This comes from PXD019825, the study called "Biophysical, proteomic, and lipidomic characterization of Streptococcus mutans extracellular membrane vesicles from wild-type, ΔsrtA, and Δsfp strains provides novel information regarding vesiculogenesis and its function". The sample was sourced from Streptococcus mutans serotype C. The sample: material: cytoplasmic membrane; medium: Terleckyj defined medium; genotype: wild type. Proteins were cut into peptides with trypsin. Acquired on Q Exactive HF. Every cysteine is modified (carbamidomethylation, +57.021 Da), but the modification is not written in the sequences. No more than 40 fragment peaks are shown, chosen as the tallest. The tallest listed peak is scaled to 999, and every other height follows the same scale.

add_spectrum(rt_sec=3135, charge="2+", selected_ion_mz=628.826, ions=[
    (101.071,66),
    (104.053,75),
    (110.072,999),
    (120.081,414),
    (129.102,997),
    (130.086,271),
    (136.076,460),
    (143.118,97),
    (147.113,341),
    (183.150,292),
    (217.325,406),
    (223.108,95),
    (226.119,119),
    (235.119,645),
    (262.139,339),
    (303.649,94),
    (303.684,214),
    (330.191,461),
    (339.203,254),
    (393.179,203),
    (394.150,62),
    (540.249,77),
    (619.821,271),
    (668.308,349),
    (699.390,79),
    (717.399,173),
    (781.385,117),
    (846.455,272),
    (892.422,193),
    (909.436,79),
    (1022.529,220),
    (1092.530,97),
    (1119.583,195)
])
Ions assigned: 147.113: y1+ +K | 262.139: y2+ +D | 393.179: y3+ +M | 540.249: y4+ +F | 668.308: y6+ +GA | 781.385: y7+ +I | 909.436: y8+ +Q | 1022.529: y9+ +L | 1119.583: y10+ +P | 235.119: b2+ +HP | 717.399: b7+ | 129.102: y1-H2O+ | 130.086: y1-NH3+ | 892.422: y8-NH3+ | 330.191: b3-H2O+ | 699.390: b7-H2O+ | 846.455: b8-H2O+ | 1092.530: b10-H2O+ | 619.821: p-H2O++ | 339.203: internal-PLQ | 101.071: imm Q | 104.053: imm M | 110.072: imm H | 120.081: imm F
Match: HPLQIGAFMDK
Match confidence: secure
Competing matches: n/a
Calculated monoisotopic mass: 1255.6383 Da; Share of listed intensity explained: 80%; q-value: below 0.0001; From protein: Sucrose-6-phosphate hydrolase (scrB, P13522); Species: Streptococcus mutans; Order not shown by the fragments: G6-A7